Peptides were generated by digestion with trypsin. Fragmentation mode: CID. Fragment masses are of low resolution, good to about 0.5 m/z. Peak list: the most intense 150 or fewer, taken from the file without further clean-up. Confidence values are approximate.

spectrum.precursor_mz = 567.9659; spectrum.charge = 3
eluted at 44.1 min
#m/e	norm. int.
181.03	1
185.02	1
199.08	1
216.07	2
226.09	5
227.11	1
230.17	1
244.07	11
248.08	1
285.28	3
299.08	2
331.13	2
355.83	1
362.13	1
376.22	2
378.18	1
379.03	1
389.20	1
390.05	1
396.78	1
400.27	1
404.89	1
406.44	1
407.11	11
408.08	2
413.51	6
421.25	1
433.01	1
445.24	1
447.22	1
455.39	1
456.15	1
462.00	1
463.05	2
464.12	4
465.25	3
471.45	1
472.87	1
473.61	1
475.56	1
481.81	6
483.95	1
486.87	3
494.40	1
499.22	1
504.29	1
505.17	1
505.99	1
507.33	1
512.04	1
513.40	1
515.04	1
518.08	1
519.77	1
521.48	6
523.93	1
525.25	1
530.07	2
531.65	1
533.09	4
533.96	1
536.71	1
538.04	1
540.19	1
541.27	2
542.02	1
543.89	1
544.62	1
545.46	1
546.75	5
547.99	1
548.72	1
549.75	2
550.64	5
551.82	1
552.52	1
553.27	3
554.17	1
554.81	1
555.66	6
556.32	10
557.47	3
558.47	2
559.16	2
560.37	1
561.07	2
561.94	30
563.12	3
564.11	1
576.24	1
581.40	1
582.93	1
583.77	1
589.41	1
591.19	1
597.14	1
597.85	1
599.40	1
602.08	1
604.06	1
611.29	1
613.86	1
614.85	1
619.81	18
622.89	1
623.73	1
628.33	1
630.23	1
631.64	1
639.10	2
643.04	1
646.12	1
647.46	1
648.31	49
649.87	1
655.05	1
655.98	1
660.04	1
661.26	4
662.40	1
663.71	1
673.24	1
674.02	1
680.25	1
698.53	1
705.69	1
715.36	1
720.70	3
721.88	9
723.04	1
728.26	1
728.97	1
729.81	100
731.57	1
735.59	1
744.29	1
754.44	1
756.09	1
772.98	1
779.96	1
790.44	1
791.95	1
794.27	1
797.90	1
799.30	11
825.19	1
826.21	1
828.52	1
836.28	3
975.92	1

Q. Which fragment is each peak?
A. a2 at 216.07 | b2-H2O at 226.09 | b2 at 244.07 | b3 at 407.11 | b3 M+1 at 408.08 | b4 at 464.12 | y12+++ at 530.07 | precursor-H2O+++ at 561.94 | y9++ at 619.81 | y10++ at 648.31 | y4 at 661.26 | y4 M+1 at 662.40 | y11++ at 729.81

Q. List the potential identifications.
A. NEYGPVLHMPTSK[TMT6plex]
How sure: 99%

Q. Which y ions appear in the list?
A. y4, y9, y10, y11 and y12.

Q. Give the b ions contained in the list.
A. b2, b3 and b4.

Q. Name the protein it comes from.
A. Pleiotropic regulator 1 (Plrg1, Q922V4), residues 50 to 62.